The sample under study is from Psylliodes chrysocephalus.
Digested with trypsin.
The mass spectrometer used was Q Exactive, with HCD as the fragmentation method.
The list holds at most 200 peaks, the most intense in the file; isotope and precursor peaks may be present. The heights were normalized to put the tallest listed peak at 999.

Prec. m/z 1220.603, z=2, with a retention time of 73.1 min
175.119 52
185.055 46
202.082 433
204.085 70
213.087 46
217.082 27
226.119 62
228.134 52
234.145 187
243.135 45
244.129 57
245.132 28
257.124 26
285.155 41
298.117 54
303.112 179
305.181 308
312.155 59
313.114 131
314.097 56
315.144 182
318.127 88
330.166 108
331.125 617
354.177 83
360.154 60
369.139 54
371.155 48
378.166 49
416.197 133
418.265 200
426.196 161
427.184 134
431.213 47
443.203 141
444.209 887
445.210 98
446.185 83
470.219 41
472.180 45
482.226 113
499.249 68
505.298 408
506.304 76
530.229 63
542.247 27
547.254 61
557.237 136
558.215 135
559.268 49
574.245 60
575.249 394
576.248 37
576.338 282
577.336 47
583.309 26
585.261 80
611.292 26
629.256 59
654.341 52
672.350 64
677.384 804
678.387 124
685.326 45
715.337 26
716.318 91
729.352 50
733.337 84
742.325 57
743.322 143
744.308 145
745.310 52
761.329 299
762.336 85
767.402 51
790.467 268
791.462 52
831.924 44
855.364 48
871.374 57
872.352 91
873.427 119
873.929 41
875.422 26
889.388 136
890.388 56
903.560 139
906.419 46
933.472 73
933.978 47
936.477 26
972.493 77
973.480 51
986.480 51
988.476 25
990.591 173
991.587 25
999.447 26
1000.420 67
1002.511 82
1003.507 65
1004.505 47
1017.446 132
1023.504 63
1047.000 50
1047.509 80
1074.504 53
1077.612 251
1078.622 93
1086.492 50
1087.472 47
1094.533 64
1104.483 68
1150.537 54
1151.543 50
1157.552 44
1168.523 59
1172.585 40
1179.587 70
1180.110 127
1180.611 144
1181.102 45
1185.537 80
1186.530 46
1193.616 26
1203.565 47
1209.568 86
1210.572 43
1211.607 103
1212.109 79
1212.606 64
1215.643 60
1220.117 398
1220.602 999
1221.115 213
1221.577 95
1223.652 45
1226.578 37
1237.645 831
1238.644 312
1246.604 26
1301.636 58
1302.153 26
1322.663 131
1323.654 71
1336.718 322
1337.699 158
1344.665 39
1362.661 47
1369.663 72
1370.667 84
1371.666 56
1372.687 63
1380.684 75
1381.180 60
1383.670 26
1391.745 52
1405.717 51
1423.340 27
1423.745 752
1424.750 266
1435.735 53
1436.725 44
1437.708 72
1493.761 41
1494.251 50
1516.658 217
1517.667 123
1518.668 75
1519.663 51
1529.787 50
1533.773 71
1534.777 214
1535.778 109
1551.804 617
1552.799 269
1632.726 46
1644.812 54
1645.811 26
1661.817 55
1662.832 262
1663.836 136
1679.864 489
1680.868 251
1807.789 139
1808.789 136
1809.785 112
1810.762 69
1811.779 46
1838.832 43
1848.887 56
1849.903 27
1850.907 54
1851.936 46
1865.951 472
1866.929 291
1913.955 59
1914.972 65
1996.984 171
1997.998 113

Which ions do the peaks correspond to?
185.055 → b2-NH3
202.082 → b2
217.082 → internal-SE
234.145 → y2
243.135 → internal-EL
245.132 → internal-LM
257.124 → internal-QQ
305.181 → y3
312.155 → internal-SEL-H2O
313.114 → b3-H2O
314.097 → b3-NH3
315.144 → internal-WQ
318.127 → internal-MW
330.166 → internal-SEL
331.125 → b3
418.265 → y4
426.196 → b4-H2O
427.184 → b4-NH3
431.213 → internal-LMW
443.203 → internal-WQQ
444.209 → b4
445.210 → b4 13C
446.185 → internal-MWQ
505.298 → y5
506.304 → y5 13C
547.254 → a5
557.237 → b5-H2O
559.268 → internal-LMWQ
574.245 → internal-MWQQ
575.249 → b5
576.248 → b5 13C
576.338 → y6
677.384 → y7
678.387 → y7 13C
733.337 → a6
743.322 → b6-H2O
744.308 → b6-NH3
745.310 → b6-NH3 13C
761.329 → b6
762.336 → b6 13C
767.402 → y15-H2O²⁺
790.467 → y8
831.924 → y16-NH3²⁺
871.374 → b7-H2O
889.388 → b7
890.388 → b7 13C
933.472 → y17²⁺
933.978 → y17²⁺ 13C
990.591 → y10
991.587 → y10 13C
1000.420 → b8-NH3
1017.446 → b8
1077.612 → y11
1078.622 → y11 13C
1104.483 → b9
1185.537 → b10-H2O
1186.530 → b10-H2O 13C
1220.602 → prec²⁺
1237.645 → y12
1238.644 → y12 13C
1336.718 → y13
1423.745 → y14
1424.750 → y14 13C
1534.777 → y15-NH3
1535.778 → y15-NH3 13C
1551.804 → y15
1552.799 → y15 13C
1632.726 → b14-H2O
1662.832 → y16-NH3
1663.836 → y16-NH3 13C
1679.864 → y16
1680.868 → y16 13C
1865.951 → y17
1996.984 → y18
1997.998 → y18 13C

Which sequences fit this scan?
NSELMWQQSVC[+57.0215]SSLITASLASK
How sure: high

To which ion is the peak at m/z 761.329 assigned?
Ion: b6. m/z: 761.329. Corresponds to the first 6 residues (NSELMW), charge 1+.

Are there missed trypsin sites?
No.

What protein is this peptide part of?
Dihydropteridine reductase (PSYICH_LOCUS15407, A0A9P0GNQ8), residues 96 to 117.

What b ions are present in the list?
b2, b3, b4, b5, b6, b7, b8 and b9.